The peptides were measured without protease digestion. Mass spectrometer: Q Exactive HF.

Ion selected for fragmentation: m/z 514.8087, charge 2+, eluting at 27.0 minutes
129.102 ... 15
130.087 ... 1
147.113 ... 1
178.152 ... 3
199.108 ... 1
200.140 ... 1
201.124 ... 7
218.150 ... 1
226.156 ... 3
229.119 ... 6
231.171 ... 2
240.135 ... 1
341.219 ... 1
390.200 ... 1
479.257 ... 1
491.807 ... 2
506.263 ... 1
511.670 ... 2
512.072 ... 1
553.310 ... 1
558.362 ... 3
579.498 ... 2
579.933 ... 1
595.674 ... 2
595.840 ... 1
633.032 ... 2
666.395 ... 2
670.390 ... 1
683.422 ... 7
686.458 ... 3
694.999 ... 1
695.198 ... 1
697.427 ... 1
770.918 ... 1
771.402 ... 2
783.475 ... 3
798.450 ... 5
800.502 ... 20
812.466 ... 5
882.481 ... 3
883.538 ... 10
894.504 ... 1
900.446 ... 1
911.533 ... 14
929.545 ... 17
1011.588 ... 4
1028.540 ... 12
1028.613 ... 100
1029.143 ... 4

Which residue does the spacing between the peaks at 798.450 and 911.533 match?
With a residue mass of 113.084, leucine or isoleucine (L/I) matches the gap of 113.083.

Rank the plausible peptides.
VENKKAQLV, probability 0.99

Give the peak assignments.
  201.124 a2
  229.119 b2
  231.171 y2
  341.219 y3-H2O
  558.362 y5
  670.390 b6
  686.458 y6
  783.475 y7-NH3
  798.450 b7
  800.502 y7
  883.538 a8
  894.504 b8-NH3
  911.533 b8
  929.545 y8
  1028.613 precursor

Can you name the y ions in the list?
y2, y5, y6, y7 and y8.

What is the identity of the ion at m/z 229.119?
m/z 229.119 = b2; the first 2 residues (VE), charge 1+.

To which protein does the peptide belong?
Large ribosomal subunit protein eL8 (RPL7A, P62424), residues 147 to 155.

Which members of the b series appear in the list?
b2, b6, b7 and b8.